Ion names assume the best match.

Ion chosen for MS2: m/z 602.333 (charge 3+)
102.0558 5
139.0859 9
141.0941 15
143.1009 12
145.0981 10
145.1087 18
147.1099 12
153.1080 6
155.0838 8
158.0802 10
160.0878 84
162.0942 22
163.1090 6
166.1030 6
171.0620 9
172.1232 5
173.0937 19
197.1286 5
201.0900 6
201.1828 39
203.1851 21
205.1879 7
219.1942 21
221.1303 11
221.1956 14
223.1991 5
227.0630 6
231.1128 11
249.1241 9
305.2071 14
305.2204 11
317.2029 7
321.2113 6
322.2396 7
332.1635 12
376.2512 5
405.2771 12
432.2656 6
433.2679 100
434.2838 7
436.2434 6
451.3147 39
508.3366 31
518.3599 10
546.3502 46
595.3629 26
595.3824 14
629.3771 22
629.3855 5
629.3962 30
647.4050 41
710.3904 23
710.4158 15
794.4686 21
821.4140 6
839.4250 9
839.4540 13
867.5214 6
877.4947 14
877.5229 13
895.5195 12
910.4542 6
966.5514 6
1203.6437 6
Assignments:
b1	433.2679
b2	546.3502
b3	647.4050
y1	451.3147
y2	508.3366
b3-H2O	629.3962
y3	595.3629
y4	710.3904
b4	794.4686
b5-H2O	877.4947
y5	839.4540
b5	895.5195
a1	405.2771
int. TF-H2O	231.1128
a2	518.3599
int. TF	249.1241
y1-NH3	434.2838
y5-H2O	821.4140
a5	867.5214
b6	966.5514
imm. E	102.0558
Likeliest peptide: (itraq8)-QLTFTAEDSGK(itraq8)
Posterior probability: 0.99
Modified residues: an iTRAQ 8-plex tag on the N-terminus and an iTRAQ 8-plex tag on K11
Monoisotopic mass: 1803.9828 Da
Intensity explained: 46%
Organism: Mus musculus
Residues the ladder does not order: none

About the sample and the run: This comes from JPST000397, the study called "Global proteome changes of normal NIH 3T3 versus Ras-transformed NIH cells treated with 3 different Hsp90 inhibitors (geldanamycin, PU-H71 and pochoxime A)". The sample analysed here came from Mus musculus. Experimental condition: material: cultured fibroblast cells; time: 24 h treatment; medium: DMEM with 10% fetal bovine serum; mixed in run: normal NIH-3T3 and Ras-transformed NIH-3T3 cells treated with vehicle (DMSO), geldanamycin, PU-H71 or pochoxime A. Enzymatic digestion was performed using trypsin. MS/MS acquired on TripleTOF 5600.